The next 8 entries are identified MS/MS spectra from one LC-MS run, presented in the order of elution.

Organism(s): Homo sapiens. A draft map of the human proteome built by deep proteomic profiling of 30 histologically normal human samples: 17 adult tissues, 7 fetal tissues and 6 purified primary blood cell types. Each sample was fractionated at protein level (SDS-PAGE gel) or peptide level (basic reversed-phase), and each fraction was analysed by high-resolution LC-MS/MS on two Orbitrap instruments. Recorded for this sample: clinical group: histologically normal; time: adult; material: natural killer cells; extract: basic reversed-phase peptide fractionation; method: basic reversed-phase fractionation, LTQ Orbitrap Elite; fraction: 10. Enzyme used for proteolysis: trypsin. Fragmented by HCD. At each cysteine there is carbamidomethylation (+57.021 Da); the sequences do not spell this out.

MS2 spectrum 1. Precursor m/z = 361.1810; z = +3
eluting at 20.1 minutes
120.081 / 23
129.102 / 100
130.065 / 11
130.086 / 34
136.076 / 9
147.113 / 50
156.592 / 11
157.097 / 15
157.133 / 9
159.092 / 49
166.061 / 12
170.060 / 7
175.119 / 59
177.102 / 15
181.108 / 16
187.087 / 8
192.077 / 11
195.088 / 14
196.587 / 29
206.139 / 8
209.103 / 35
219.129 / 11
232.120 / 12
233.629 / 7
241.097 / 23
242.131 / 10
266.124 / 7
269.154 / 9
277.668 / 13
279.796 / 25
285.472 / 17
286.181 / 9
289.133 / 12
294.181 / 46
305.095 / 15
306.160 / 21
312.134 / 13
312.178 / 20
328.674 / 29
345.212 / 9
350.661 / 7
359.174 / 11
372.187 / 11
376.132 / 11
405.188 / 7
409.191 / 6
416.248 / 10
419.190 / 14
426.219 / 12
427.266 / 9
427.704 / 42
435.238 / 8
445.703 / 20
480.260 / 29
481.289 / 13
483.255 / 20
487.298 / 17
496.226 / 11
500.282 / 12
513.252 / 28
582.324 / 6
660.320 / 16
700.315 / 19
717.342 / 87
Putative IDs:
1) (carb)-LAHGFSNHR 99%
Formula: C46H68N18O13
Fragment annotation:
129.102 a1
717.342 y6
175.119 y1
427.704 y7^2+
513.252 y4
120.081 immonium F
312.178 y2
700.315 y6-NH3
285.472 y7^3+
660.320 y5
157.097 b1
419.190 y7-NH3^2+
426.219 y3
496.226 y4-NH3
156.592 y2^2+
359.174 y6^2+
350.661 y6-NH3^2+
266.124 int. AHG
409.191 y3-NH3

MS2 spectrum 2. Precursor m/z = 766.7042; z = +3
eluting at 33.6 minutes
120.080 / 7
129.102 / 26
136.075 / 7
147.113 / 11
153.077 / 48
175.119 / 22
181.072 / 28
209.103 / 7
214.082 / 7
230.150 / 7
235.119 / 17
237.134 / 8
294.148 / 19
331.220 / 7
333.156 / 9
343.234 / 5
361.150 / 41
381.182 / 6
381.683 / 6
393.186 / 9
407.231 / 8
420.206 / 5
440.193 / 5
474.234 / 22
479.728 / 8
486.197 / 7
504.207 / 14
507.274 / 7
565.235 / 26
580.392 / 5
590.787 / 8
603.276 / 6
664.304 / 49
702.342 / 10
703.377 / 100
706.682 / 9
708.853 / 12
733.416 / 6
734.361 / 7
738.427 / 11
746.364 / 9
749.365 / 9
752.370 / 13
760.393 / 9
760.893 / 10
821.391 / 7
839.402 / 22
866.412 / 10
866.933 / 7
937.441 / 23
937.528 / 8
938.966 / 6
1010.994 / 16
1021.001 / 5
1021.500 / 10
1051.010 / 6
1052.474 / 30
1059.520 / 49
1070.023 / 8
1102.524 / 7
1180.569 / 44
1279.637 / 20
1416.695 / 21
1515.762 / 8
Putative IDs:
1) (carb)-HPGSFDVVHVKDANGNSFATR 99%
Formula: C99H148N32O32
Fragment annotation:
1059.520 y20^2+
153.077 a1
1180.569 y11
1052.474 y10
181.072 b1
937.441 y9
175.119 y1
1416.695 y13
1279.637 y12
1010.994 y19^2+
504.207 int. PGSFD
752.370 y7
708.853 y13^2+
866.412 y8
706.682 y20^3+
1515.762 y14
590.787 y11^2+
120.080 immonium F
734.361 y7-H2O
1051.010 y20-NH3^2+
603.276 int. PGSFDV
938.966 y17^2+

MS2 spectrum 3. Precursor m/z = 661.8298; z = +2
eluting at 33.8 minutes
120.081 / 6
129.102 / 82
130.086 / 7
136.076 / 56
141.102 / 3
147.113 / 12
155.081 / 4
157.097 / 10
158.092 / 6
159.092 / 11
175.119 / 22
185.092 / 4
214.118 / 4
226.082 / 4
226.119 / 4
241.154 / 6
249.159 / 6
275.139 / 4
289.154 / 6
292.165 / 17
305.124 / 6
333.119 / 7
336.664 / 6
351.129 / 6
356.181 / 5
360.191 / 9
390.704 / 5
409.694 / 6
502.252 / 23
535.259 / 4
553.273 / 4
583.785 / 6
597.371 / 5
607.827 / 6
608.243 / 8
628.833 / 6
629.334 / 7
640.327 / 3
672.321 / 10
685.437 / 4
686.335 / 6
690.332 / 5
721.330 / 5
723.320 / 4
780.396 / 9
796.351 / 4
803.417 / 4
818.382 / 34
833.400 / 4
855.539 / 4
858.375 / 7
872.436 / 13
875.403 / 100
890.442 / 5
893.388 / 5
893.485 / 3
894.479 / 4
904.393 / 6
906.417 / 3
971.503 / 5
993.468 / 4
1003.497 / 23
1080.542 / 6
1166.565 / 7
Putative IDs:
1) (carb)-IYKGPLGCSER 99%
Formula: C56H91N17O18S
Fragment annotation:
875.403 y8
129.102 a1
136.076 immonium Y
818.382 y7
1003.497 y9
502.252 y9^2+
175.119 y1
292.165 a2
157.097 b1
608.243 y5
1166.565 y10
858.375 y8-NH3
583.785 y10^2+
158.092 y1-NH3
409.694 y7^2+
721.330 y6
155.081 int. GP

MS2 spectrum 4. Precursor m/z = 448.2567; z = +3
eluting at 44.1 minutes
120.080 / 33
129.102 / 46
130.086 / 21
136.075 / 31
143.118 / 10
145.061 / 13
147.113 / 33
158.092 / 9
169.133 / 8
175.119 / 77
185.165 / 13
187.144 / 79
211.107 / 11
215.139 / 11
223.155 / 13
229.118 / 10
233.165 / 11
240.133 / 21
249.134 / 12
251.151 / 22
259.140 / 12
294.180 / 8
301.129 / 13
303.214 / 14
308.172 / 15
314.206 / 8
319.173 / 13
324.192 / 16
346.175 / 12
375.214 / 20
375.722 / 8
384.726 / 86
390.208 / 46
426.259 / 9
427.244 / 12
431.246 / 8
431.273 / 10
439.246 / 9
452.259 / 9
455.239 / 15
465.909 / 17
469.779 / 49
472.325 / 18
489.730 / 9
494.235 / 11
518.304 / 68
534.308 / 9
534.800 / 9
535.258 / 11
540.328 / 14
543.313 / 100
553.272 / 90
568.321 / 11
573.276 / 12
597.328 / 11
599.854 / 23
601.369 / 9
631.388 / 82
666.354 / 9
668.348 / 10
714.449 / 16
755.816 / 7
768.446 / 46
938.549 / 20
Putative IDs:
1) (carb)-TLFGLHLSQKR 99%
Formula: C60H99N19O16
Fragment annotation:
543.313 y9^2+
384.726 y6^2+
631.388 y5
175.119 y1
518.304 y4
469.779 y8^2+
768.446 y6
120.080 immonium F
599.854 y10^2+
251.151 int. LH
240.133 b2-H2O
938.549 y8
308.172 int. GLH
455.239 int. FGLH
303.214 y2
223.155 int. LH-CO
145.061 b1
431.273 y3
534.308 y9-H2O^2+
534.800 y9-NH3^2+
158.092 y1-NH3
375.722 y6-H2O^2+

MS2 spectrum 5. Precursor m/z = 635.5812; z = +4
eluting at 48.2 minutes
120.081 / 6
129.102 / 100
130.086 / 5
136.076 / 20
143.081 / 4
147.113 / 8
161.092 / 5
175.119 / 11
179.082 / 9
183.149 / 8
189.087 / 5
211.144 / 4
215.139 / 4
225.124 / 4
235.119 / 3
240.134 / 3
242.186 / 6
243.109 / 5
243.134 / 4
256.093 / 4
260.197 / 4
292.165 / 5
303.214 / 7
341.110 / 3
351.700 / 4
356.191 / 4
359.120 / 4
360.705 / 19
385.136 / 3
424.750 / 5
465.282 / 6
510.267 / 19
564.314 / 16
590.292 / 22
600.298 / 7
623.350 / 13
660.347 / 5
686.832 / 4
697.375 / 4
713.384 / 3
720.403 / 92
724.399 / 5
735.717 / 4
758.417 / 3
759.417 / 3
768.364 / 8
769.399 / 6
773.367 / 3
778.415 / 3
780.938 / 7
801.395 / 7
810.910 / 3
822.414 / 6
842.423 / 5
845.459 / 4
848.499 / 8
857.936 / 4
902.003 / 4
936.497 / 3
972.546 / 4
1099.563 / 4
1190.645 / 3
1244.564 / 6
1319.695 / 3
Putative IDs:
1) (carb)-YKDGTELELKENDIKPLTSFR 99%
Formula: C112H179N29O38
Fragment annotation:
720.403 y6
136.076 immonium Y
510.267 y4
360.705 y6^2+
623.350 y5
175.119 y1
179.082 a1
848.499 y7
183.149 int. PL-CO
780.938 y13^2+
242.186 int. LK
120.081 immonium F
161.092 int. TS-CO
724.399 y12^2+
424.750 y7^2+
660.347 y11^2+
189.087 int. TS
243.134 int. EL
211.144 int. PL
902.003 y15^2+
697.375 y18^3+
845.459 y14^2+
351.700 y6-H2O^2+
735.717 y19^3+
225.124 int. EL-H2O
359.120 int. END
215.139 int. LT
1319.695 y11
1190.645 y10
341.110 int. END-H2O
778.415 y20^3+

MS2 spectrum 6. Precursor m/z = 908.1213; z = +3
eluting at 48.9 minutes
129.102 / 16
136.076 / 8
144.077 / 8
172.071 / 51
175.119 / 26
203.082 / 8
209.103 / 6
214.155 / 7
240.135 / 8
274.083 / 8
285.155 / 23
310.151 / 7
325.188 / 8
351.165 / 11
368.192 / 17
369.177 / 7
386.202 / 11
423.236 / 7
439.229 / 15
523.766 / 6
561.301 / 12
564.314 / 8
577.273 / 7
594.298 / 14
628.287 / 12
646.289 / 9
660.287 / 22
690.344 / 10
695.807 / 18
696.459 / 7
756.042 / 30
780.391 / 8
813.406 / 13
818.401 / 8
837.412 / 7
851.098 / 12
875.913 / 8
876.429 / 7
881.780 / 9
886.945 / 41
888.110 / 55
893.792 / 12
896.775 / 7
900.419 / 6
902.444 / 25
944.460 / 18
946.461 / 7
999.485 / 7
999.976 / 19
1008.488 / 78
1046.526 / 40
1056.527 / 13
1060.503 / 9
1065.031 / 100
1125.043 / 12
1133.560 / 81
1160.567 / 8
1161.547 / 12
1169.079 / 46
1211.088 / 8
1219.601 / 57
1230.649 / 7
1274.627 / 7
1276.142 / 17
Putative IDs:
1) (carb)-QLTAHLQDVNRELTNQQEASVER 99%
Formula: C111H184N38O42
Fragment annotation:
1065.031 y18^2+
1133.560 y19^2+
1008.488 y17^2+
1219.601 y21^2+
172.071 b1
1169.079 y20^2+
886.945 y15^2+
175.119 y1
902.444 precursor-NH3^3+
285.155 b2
999.976 y17-NH3^2+
944.460 y16^2+
1276.142 y22^2+
368.192 b3-H2O
439.229 b4-H2O
594.298 b5
1056.527 y18-NH3^2+
813.406 y21^3+
1161.547 y10
851.098 y22^3+
1125.043 y19-NH3^2+
561.301 y5
386.202 b3
690.344 y6
1060.503 y9
144.077 a1
818.401 y7
1211.088 y21-NH3^2+
780.391 y13^2+
1160.567 b20^2+
946.461 y8
369.177 b3-NH3
837.412 y14^2+
1274.627 y11
999.485 y17-H2O^2+
577.273 b5-NH3
310.151 int. TAH
423.236 int. LTAH
209.103 int. AH

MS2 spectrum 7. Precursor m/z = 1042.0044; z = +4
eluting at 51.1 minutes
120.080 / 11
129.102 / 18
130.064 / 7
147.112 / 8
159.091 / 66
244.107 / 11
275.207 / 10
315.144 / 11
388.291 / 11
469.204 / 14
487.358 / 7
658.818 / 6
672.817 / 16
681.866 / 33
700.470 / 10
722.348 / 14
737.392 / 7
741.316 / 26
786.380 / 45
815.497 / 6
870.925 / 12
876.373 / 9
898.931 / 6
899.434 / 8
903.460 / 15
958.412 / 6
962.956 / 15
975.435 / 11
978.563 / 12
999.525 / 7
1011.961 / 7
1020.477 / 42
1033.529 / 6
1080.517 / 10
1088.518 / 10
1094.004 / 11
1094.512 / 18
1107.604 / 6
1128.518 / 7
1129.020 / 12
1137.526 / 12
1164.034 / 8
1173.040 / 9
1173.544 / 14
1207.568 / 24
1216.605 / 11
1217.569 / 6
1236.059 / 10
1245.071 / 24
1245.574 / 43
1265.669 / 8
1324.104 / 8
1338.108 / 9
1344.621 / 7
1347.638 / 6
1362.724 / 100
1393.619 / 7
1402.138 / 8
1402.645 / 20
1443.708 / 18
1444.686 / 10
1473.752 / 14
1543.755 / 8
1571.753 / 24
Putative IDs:
1) (pyro)-QATADRDPAGLQHVQPAGQDFSASGWQPGTEYDNVVLKK 99%
Formula: C182H274N52O61
Fragment annotation:
1362.724 y12
159.091 immonium W
786.380 b15^2+
1245.574 b25^2+ M+1
1020.477 b20^2+
681.866 y12^2+
741.316 b7
1571.753 b15
1207.568 b12
1245.071 b25^2+
1402.645 b27^2+ M+1
1094.512 b21^2+ M+1
129.102 y1-H2O
1443.708 b14
672.817 b13^2+
962.956 b19^2+
1173.544 b23^2+ M+1
1473.752 y13-NH3
722.348 b14^2+
469.204 int. PAGQD
978.563 y8
1137.526 b22^2+
1129.020 b22-NH3^2+
388.291 y3
244.107 int. GW
1094.004 b21^2+
315.144 int. WQ
120.080 immonium F
1236.059 b25-H2O^2+
275.207 y2
700.470 y6
1338.108 b26^2+
1173.040 b23^2+
1265.669 y11
1402.138 b27^2+
899.434 b18^2+ M+1
1164.034 b23-H2O^2+
147.112 y1
1543.755 y28^2+
487.358 y4
1393.619 b27-NH3^2+
1344.621 b13
1128.518 b22-H2O^2+
1011.961 b20-NH3^2+
1107.604 y9
898.931 b18^2+
815.497 y7

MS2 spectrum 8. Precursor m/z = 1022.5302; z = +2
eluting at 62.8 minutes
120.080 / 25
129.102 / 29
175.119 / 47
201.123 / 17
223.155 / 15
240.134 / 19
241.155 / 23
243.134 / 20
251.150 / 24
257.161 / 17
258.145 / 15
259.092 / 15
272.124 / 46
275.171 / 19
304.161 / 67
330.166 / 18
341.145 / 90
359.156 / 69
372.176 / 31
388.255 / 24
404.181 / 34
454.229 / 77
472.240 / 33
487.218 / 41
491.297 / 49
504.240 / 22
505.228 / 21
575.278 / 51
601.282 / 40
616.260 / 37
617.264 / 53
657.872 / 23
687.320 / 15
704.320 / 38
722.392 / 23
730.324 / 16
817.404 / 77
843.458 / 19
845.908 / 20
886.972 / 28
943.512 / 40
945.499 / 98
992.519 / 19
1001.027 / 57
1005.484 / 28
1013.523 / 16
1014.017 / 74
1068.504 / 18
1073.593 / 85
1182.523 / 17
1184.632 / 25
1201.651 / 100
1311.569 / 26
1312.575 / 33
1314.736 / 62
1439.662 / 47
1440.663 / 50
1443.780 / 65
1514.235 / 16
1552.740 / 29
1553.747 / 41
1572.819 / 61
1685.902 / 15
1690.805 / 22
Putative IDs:
1) (carb)-DLSLEEIQKKLEAAEER 99%
Formula: C86H146N24O33
Fragment annotation:
1201.651 y10
945.499 y8
341.145 b3-H2O
1073.593 y9
817.404 y7
454.229 b4-H2O
1014.017 precursor-NH3^2+
359.156 b3
304.161 y2
1443.780 y12
1314.736 y11
1572.819 y13
575.278 y5
175.119 y1
272.124 b2
487.218 y4-NH3
601.282 b5
943.512 y16^2+
704.320 y6
472.240 b4
372.176 int. LEE
886.972 y15^2+
1184.632 y10-NH3
657.872 y11^2+
722.392 y12^2+
504.240 y4
243.134 int. LE
843.458 y14^2+
330.166 int. SLE
201.123 int. LS
257.161 int. QK
1013.523 precursor-H2O^2+
730.324 b6
1685.902 y14
259.092 int. EE